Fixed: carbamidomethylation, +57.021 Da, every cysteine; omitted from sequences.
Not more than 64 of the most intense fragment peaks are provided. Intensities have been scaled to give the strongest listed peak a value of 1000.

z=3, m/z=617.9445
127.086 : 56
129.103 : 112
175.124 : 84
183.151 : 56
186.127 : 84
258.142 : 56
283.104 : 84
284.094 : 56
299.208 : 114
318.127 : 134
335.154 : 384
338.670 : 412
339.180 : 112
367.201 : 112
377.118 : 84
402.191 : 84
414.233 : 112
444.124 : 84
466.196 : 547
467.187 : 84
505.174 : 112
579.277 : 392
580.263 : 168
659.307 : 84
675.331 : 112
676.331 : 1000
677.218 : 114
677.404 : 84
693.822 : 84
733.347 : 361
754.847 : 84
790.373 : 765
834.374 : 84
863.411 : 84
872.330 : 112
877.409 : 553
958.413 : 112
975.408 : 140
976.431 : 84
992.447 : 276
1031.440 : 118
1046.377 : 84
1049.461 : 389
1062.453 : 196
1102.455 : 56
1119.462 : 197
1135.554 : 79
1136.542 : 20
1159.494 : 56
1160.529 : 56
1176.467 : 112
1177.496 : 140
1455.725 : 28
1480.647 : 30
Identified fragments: {"y5": 676.331, "y7": 790.373, "y8": 877.409, "y3": 466.196, "y5++": 338.670, "y4": 579.277, "y10": 1049.461, "y2": 335.154, "y6": 733.347, "y9": 992.447, "b11": 1119.462, "b10": 1062.453, "y11-H2O++": 580.263, "y11": 1177.496, "b9": 975.408, "y2-NH3": 318.127, "y10-H2O": 1031.440, "b3": 299.208, "b4": 414.233, "internal DTCQ": 505.174, "b2": 186.127, "b7++": 402.191, "y5-NH3": 659.307, "b14++": 693.822, "b5++": 258.142, "b11-NH3": 1102.455, "y11-H2O": 1159.494}
Candidates:
* GKIDTCQGDSGGPLMCR, probability 99%
Modifications: only the fixed ones
Calculated mass: 1850.8073 Da
Precursor mass error: +2.3 ppm
Share of listed intensity explained: 76%
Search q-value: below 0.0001
Neutral mass: 1850.812 Da

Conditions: Sample from Sus scrofa domesticus. Sample conditions: material: spermatozoa. Digestion protease: trypsin. Note that the instrument was TripleTOF 5600.